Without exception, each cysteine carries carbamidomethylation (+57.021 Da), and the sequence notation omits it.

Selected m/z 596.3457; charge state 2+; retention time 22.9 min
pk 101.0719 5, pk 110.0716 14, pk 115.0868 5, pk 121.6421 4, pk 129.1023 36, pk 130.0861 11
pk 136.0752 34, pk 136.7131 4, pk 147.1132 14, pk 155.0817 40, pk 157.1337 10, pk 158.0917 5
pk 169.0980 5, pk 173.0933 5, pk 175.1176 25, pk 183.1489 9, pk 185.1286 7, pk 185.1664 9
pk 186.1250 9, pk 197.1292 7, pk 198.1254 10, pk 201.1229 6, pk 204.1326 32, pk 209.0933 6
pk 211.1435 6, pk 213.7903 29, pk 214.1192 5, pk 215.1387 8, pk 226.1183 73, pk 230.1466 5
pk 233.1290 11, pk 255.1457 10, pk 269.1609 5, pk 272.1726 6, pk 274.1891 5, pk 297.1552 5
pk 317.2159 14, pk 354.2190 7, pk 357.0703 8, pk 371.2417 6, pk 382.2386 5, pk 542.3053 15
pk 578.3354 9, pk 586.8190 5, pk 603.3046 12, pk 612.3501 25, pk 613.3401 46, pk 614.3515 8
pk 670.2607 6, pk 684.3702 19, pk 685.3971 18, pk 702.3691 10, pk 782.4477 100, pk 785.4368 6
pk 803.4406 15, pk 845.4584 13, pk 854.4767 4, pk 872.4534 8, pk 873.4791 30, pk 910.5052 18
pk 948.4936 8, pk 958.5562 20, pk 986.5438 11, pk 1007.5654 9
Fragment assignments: 175.1176 y_1 +R, 274.1891 y_2 +V, 371.2417 y_3 +P, 685.3971 y_7, 782.4477 y_8 +P, 910.5052 y_10 +GA, 1007.5654 y_11 +P, 185.1286 b_2 +LA, 158.0917 y_1-NH3, 354.2190 y_3-NH3, 803.4406 b_10-H2O, 157.1337 a_2, 226.1183 int. APG, 297.1552 int. APGA
Assignment: LAPGAPGGTVPVR, 0.99
Elemental formula: C53H90N16O15; Calculated monoisotopic mass: 1190.6772 Da; Precursor error: -0.3 ppm; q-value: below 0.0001; Protein match: Secreted protein (A4S10_04099, A0A9P1LCL2); Residues: 219-231; Taxon: Mycobacterium tuberculosis; Precursor neutral mass: 1190.677 Da

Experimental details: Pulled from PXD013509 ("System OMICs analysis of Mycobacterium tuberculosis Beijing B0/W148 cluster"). Biological source: Mycobacterium tuberculosis. Cleaved with trypsin. Instrument: Q Exactive.